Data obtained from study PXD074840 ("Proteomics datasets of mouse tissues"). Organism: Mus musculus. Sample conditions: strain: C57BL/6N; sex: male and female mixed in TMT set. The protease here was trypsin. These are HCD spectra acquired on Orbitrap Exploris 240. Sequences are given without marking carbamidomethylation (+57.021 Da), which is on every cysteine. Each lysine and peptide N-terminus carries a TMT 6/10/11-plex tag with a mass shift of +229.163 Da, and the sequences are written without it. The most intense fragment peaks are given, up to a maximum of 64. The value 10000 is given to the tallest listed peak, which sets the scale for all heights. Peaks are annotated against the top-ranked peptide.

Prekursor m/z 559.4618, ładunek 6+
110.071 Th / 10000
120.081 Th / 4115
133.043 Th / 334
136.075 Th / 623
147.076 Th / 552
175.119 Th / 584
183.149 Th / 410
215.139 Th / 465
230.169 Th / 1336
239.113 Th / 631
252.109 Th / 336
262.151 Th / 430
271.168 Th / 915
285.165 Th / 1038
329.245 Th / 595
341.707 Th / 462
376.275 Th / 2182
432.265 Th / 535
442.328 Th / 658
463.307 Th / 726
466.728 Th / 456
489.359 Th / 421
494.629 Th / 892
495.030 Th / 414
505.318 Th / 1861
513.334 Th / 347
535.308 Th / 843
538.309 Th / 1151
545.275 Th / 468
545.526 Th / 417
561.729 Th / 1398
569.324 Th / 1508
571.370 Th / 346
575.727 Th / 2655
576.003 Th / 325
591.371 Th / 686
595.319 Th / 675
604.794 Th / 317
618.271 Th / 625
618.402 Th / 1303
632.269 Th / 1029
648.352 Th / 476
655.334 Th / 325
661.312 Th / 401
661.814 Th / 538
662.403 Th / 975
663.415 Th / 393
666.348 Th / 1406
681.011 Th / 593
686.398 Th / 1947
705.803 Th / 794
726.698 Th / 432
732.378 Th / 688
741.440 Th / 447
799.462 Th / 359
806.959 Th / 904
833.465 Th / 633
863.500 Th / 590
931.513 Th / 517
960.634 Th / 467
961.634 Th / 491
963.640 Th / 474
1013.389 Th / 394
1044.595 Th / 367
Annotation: y1 (175.12), y2 (262.15), y4 (538.31), y5 (595.32), y6 (732.38), y15+++ (681.01), y16+++ (726.70), b1 (329.25), b2 (442.33), b3 (571.37), b4 (686.40), b5 (833.47), b11++ (863.50), b11+++ (576.00), int. HN (252.11), int. RQ (285.17), Imm-H (110.07), Imm-F (120.08), Imm-Y (136.08), whole tag (230.17)
Shortlist:
#1 VLEDFVEIHGKHNERQDDHGYISR 99%
Formula: C141[13C]8H229N41[15N]2O45
Monoisotopic mass: 3350.7162 Da
Explained intensity: 45%
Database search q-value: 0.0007
Protein's organism: Mus musculus
Precursor neutral mass: 3350.727 Da
Residues the ladder does not order: V6-I8, G10-K11, H12-D18, Y21-I22